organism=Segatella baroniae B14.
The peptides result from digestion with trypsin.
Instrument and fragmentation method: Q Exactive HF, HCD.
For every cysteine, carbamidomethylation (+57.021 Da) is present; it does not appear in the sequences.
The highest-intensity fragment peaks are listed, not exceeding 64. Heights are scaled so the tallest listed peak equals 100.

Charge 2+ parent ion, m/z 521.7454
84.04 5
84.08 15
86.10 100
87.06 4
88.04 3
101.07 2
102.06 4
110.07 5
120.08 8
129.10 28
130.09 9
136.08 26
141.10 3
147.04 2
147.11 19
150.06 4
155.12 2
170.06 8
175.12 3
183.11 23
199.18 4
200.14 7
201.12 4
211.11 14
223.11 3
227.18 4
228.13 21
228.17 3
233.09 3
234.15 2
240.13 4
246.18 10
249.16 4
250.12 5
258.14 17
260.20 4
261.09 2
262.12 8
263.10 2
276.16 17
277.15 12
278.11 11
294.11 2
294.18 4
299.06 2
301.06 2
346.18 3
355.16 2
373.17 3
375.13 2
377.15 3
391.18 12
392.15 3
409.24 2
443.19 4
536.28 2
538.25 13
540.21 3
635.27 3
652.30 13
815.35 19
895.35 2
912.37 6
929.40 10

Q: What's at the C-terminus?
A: That is lysine (K).

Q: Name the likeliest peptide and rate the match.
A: LNYNFDEK [0.99]

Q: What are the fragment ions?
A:
86.10	immonium L/I
129.10	y1-18
136.08	immonium Y
228.13	b2
815.35	y6
147.11	y1
258.14	y2-18
276.16	y2
84.08	immonium K-17
211.11	b2-17
538.25	y4
391.18	y3
278.11	int. NY
929.40	y7
130.09	y1-17
262.12	int. NF
120.08	immonium F
200.14	a2
912.37	y7-17
250.12	int. NY-28
84.04	immonium E-18
87.06	immonium N
102.06	immonium E
392.15	int. FDE
540.21	int. YNFD
373.17	y3-18
88.04	immonium D
377.15	int. NFD

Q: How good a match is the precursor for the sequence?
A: m/z (calc) = 521.7456; error = -0.5 ppm.

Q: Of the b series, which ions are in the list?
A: b2.

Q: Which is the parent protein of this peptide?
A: TonB-dependent outer membrane receptor (PBR_0340, D8DXZ1), residues 609 to 616.

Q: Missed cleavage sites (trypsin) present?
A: None.